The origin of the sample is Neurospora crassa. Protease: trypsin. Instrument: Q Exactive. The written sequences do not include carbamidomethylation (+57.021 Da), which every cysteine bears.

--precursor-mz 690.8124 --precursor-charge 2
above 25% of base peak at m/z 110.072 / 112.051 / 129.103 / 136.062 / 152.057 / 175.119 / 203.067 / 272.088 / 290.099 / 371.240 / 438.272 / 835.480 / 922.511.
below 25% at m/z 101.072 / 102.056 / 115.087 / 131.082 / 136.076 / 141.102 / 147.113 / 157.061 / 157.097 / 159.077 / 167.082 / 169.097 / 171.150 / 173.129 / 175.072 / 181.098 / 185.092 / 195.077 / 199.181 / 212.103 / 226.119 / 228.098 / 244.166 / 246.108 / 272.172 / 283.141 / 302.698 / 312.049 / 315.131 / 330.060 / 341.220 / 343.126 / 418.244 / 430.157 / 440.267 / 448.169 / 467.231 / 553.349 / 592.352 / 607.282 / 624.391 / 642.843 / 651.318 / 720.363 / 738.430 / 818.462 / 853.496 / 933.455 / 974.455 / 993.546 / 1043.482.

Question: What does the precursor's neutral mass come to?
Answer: 1379.610 Da, which is the difference m/z − 1.00728 multiplied by 2.

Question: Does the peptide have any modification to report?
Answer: Yes (phosphorylation on S10).

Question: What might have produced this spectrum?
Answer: SDSASPNALS(+79.97)PVR 99%

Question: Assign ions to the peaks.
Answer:
- 175.119: y1
- 371.240: y3
- 651.318: y5
- 933.455: y8
- 467.231: y8^2
- 203.067: b2
- 290.099: b3
- 448.169: b5
- 440.267: y4-H3PO4
- 553.349: y5-H3PO4
- 738.430: y7-H3PO4
- 835.480: y8-H3PO4
- 418.244: y8-H3PO4^2
- 922.511: y9-H3PO4
- 993.546: y10-H3PO4
- 272.088: b3-H2O
- 343.126: b4-H2O
- 430.157: b5-H2O
- 175.072: a2
- 228.098: internal-SAS-H2O
- 246.108: internal-SAS
- 283.141: internal-PNA

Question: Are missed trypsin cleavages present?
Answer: Count: 0.